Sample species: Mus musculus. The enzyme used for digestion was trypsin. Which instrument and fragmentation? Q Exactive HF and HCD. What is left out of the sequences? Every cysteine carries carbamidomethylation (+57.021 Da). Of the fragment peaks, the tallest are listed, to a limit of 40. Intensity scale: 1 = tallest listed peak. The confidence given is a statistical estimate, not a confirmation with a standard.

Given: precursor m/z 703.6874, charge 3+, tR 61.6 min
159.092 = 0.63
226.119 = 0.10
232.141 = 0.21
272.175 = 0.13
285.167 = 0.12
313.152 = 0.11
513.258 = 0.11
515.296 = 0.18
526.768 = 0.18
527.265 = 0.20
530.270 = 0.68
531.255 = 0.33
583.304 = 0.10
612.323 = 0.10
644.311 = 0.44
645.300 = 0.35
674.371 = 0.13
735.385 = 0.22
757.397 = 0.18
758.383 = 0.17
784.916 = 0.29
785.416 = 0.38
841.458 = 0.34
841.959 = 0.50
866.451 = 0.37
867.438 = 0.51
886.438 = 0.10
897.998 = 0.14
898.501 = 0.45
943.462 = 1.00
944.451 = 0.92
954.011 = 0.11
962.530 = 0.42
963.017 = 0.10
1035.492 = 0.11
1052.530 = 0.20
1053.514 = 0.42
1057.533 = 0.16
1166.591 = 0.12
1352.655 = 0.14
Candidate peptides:
* QRPGQ(+0.98)GLEWIGEINPSNGR: 0.35
Explained peaks:
| m/z | ion |
|---|---|
| 232.141 | y2 |
| 530.270 | y5 |
| 644.311 | y6 |
| 757.397 | y7 |
| 886.438 | y8 |
| 943.462 | y9 |
| 285.167 | b2 |
| 313.152 | b6^2+ |
| 867.438 | b8 |
| 1053.514 | b9 |
| 527.265 | b9^2+ |
| 1166.591 | b10 |
| 1352.655 | b12 |
| 1035.492 | b9-18 |
| 159.092 | W immonium |